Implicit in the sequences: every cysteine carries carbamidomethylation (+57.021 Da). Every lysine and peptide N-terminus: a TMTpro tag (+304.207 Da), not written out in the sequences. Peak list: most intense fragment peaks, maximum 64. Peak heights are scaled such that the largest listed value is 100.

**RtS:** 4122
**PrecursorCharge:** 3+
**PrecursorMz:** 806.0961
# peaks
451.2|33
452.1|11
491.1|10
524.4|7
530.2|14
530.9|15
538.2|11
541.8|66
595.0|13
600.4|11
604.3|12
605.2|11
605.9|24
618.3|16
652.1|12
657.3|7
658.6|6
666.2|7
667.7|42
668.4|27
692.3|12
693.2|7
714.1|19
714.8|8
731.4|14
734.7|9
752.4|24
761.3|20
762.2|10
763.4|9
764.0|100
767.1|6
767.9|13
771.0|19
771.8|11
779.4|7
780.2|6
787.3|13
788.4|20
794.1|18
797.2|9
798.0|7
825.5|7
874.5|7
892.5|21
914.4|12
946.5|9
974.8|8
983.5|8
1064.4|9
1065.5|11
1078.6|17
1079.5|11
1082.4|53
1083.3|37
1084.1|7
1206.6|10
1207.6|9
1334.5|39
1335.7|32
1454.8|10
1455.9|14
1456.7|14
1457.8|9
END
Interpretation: NSVSLSWQQPAFDGGSK [99%]
Modified residues: only the fixed ones
Calculated mass: 2415.2680 Da
Backbone bonds with an ion: 10 of 16
Protein match: Titin (TTN, Q8WZ42)
Location: 27709-27725
Neutral mass: 2415.266 Da
Stretches of unproven order: N1-S4, L5-S6, P10-A11
Annotation: 451.2 = y(1), 452.1 = y(1) 13C, 538.2 = y(2), 541.8 = y(8)++, 605.9 = y(9)++, 652.1 = y(4), 667.7 = b(9)++, 692.3 = b(4), 752.4 = b(11)++, 788.4 = b(5)-NH3, 825.5 = b(12)++, 892.5 = b(6), 914.4 = y(6), 983.5 = b(16)++, 1078.6 = b(7), 1079.5 = b(7) 13C, 1082.4 = y(8), 1083.3 = y(8) 13C, 1206.6 = b(8), 1207.6 = b(8) 13C, 1334.5 = b(9), 1335.7 = b(9) 13C

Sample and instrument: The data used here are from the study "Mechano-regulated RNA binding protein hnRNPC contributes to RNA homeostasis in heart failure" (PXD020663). The biological source of the sample is Homo sapiens. Cleavage enzyme: trypsin. Acquisition: CID on Orbitrap Fusion Lumos. Fragments were measured at unit resolution, so match them within 0.5 m/z.